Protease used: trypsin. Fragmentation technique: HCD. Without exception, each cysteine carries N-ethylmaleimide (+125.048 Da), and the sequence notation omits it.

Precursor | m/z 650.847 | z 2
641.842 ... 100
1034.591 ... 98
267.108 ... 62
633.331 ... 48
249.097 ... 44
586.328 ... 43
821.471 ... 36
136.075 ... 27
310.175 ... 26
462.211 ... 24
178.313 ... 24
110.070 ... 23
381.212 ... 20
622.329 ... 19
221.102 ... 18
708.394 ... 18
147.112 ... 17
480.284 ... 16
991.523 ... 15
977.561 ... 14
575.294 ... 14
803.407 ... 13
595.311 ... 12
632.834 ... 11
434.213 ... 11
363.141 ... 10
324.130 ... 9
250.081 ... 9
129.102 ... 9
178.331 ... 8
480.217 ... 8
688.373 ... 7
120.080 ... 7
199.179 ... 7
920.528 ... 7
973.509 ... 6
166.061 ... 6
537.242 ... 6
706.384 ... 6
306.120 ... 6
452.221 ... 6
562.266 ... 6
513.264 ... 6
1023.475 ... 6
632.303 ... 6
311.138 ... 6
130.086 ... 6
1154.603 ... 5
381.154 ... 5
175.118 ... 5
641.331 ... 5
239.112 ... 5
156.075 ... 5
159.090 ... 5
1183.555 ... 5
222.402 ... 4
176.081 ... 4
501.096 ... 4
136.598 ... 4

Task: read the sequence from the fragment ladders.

Precursor m/z 650.847 at 2+ works out to 1299.679 Da neutral mass.

y ladder, read from the C-terminal end, beginning with water plus a proton (19.018):
y1 147.112: +128.094 = K
y2 310.175: +163.063 = Y
y3 381.212: +71.037 = A
y4 480.284: +99.072 = V
y5 595.311: +115.027 = D
y6 708.394: +113.083 = L/I
y7 821.471: +113.077 = L/I
y8 920.528: +99.057 = V
y9 977.561: +57.033 = G
y10 1034.591: +57.030 = G
From the final y ion to the whole peptide (MH+): 266.10 = possibly E + H

The b ions, taken from the N-terminus, build up from a proton (1.007):
b2 267.108: +266.101 = possibly E + H
b3 324.130: +57.022 = G
b4 381.154: +57.024 = G
b5 480.217: +99.063 = V
b7 706.384: +226.167 = perhaps L/I + L/I
b? 991.523: +285.139 = possibly E + R, or V + W
b? 1154.603: +163.080 = Y
(MH+ - H2O) less the final b ion: 128.07 = K

That gives [266.101 Da]GGVLLDVAYK; these steps do not settle the rest. L = Leu or Ile.

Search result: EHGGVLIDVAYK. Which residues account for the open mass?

266.101: EH, 266.102 by calculation
The peptide's calculated mass is 1299.682 Da.

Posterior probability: 0.99
What each peak is:
641.842	parent-H2O 2+
1034.591	y10
267.108	b2
249.097	b2-H2O
586.328	y11 2+
821.471	y7
136.075	Imm-Y
310.175	y2
462.211	b5-H2O
110.070	Imm-H
381.212	y3
708.394	y6
147.112	y1
480.284	y4
991.523	b10
977.561	y9
575.294	b6-H2O
803.407	b8-H2O
595.311	y5
363.141	b4-H2O
324.130	b3
129.102	y1-H2O
480.217	b5
688.373	b7-H2O
920.528	y8
973.509	b10-H2O
706.384	b7
306.120	b3-H2O
452.221	a5
130.086	y1-NH3
1154.603	b11
381.154	b4
239.112	a2